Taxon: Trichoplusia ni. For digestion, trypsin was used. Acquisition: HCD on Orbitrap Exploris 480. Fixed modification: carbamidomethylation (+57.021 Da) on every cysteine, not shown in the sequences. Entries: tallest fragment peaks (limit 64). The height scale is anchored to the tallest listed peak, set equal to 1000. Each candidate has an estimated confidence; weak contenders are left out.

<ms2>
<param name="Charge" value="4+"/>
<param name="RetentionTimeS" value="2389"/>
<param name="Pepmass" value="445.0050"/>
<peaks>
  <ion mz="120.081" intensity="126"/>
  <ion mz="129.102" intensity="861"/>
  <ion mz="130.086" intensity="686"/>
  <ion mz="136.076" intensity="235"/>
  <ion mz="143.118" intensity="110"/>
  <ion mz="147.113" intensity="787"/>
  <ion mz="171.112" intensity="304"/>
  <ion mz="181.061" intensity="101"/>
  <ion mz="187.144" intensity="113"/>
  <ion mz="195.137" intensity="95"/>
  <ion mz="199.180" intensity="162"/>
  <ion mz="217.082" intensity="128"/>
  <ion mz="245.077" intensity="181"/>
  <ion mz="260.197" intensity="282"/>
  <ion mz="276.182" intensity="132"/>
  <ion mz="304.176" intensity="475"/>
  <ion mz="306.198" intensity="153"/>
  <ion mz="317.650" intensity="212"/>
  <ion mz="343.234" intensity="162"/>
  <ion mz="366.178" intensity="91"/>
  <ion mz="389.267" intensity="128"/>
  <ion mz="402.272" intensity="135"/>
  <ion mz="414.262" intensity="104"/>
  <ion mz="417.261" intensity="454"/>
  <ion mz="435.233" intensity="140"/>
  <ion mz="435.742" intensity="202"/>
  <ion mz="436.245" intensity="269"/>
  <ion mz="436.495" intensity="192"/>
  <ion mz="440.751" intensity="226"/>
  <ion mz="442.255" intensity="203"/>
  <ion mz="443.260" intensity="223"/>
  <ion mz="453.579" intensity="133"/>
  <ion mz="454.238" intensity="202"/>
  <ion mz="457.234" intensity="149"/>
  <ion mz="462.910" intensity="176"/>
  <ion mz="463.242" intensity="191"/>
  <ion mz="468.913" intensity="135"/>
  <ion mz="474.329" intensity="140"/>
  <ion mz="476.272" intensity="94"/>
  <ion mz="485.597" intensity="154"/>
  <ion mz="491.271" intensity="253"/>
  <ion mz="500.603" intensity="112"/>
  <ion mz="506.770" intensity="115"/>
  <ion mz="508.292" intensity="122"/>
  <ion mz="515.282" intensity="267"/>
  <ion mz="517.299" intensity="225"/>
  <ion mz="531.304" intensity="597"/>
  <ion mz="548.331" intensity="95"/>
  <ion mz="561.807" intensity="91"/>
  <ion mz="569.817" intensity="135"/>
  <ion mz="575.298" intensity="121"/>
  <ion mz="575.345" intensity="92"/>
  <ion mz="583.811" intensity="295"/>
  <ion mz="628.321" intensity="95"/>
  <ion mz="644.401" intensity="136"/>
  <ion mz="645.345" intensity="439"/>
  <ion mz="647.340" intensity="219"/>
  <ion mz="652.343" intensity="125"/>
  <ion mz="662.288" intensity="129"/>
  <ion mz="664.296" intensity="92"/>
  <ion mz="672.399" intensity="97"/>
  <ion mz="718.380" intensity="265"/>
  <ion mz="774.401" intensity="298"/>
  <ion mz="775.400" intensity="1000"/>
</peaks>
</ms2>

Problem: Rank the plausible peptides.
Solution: RFLNNVERHHTLIK, 0.99

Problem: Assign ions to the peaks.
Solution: 129.102 y1-H2O; 147.113 y1; 130.086 y1-NH3; 531.304 b4; 304.176 b2; 417.261 b3; 645.345 b5; 583.811 b9 2+; 260.197 y2; 515.282 b8 2+; 440.751 parent-NH3 4+; 517.299 y8 2+; 306.198 y5 2+; 435.233 b10 3+; 474.329 y4; 468.913 b11 3+; 276.182 a2; 389.267 a3; 120.081 imm. F; 652.343 b10 2+; 508.292 y8-H2O 2+; 575.298 b9-NH3 2+; 506.770 b8-NH3 2+; 187.144 y3 2+; 628.321 b5-NH3

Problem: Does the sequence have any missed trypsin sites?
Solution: The sequence shows 2: after R1 and R8.

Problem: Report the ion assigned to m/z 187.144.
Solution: The peak at m/z 187.144 is assigned to y3 2+, which represents the last 3 residues (LIK), charge 2+.